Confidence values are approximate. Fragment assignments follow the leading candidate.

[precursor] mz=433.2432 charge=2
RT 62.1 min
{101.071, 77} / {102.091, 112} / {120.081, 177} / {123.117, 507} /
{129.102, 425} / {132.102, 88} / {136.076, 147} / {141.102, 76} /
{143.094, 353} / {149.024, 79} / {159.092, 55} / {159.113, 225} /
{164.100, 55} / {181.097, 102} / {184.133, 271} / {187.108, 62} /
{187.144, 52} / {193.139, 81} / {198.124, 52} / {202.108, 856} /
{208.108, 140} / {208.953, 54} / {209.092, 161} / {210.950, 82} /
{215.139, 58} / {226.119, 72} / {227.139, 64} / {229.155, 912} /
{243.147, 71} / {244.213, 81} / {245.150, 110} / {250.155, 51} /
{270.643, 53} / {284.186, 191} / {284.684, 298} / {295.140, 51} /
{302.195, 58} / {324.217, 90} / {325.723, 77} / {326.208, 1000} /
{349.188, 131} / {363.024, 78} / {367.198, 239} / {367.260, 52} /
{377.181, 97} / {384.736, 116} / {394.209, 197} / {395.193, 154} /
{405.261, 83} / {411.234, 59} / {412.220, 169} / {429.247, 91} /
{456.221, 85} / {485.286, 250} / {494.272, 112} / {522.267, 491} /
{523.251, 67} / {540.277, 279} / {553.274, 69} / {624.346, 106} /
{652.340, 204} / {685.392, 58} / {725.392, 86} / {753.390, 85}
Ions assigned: 132.102 = y1+ +L, 229.155 = y2+ +P, 326.208 = y3+ +P, 226.119 = b2+ +QP, 412.220 = b4+ +SV, 540.277 = b5+ +Q, 208.108 = b2-H2O+, 209.092 = b2-NH3+, 295.140 = b3-H2O+, 394.209 = b4-H2O+, 395.193 = b4-NH3+, 522.267 = b5-H2O+, 523.251 = b5-NH3+, 101.071 = a1+, 198.124 = a2+
Shortlist:
  QPSVQPPL, 0.99
Mods: none
Formula: C39H64N10O12
Explained intensity: 36%
Protein match: Filamin-A (FLNA, P21333)
Protein positions: 1745-1752
Observed mass: 864.472 Da
Stretches of unproven order: Q1-P2, S3-V4

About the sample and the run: Material from Homo sapiens was analysed. Recorded for this sample: clinical group: metastatic ovarian cancer; extract: HLA class I immunopeptidome. No protease digestion was performed before the peptides were measured. Mass spectrometer Orbitrap Eclipse, fragmentation HCD.